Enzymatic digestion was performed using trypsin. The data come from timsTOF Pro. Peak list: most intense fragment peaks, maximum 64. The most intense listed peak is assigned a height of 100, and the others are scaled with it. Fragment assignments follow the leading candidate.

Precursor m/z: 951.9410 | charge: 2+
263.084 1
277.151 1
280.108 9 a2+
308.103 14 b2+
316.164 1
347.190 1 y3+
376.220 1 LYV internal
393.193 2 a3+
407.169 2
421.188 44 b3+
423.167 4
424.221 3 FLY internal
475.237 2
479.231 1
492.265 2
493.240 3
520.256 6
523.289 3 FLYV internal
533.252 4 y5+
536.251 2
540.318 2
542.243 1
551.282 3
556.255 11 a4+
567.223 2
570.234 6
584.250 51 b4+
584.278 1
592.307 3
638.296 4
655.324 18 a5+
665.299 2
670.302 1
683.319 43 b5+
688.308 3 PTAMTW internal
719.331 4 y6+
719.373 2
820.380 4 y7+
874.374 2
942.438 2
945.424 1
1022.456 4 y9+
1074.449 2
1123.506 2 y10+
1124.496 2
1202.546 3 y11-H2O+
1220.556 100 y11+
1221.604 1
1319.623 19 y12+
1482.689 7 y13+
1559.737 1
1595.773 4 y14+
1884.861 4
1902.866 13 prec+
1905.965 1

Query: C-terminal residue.
K, that is, lysine.

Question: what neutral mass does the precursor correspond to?
1901.867 Da, where the mass equals 2 times (m/z − 1.00728).

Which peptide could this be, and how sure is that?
{"C(+57.02)FLYVPTAMTWADAEK": 0.99}

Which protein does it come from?
C-type lectin domain-containing protein (LOC116053087, A0A8C9WW72, Sander lucioperca), residues 117 to 132.

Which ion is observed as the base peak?
That peak, m/z 1220.556, is y11+: the last 11 residues (PTAMTWADAEK), charge 1+.

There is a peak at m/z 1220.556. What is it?
At m/z 1220.556: y11+, corresponding to the last 11 residues (PTAMTWADAEK), charge 1+.